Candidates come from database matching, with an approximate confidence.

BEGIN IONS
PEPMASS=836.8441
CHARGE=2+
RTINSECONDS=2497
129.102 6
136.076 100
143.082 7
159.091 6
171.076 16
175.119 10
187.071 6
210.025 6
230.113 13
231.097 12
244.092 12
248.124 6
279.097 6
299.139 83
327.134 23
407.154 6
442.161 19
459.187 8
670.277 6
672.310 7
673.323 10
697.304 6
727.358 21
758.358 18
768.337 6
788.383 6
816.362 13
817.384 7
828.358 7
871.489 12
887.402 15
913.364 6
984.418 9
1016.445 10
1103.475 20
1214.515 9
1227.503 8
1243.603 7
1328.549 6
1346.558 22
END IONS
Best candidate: YYN[+0.9840]QSEAGSHTWQT [98%]
Calculated mass: 1671.6801 Da; Explained intensity: 68%; Bond coverage: 8 of 13; Order not fixed by the main ion series: G8-S9, H10-W12, Q13-T14
Explained peaks: immonium Y at 136.08, a2 at 299.14, b2 at 327.13, y12 at 1346.56, y10 at 1103.48, b3 at 442.16, y8 at 887.40, y7 at 816.36, y2-H2O at 230.11, N[+0.9840]Q internal at 244.09, y2-NH3 at 231.10, y9 at 1016.45, y11-NH3 at 1214.52, y5 at 672.31, immonium W at 159.09, YN[+0.9840]Q internal at 407.15, YN[+0.9840] internal at 279.10, y12-H2O at 1328.55, y2 at 248.12

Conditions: The specimen is from Homo sapiens. These are HCD spectra.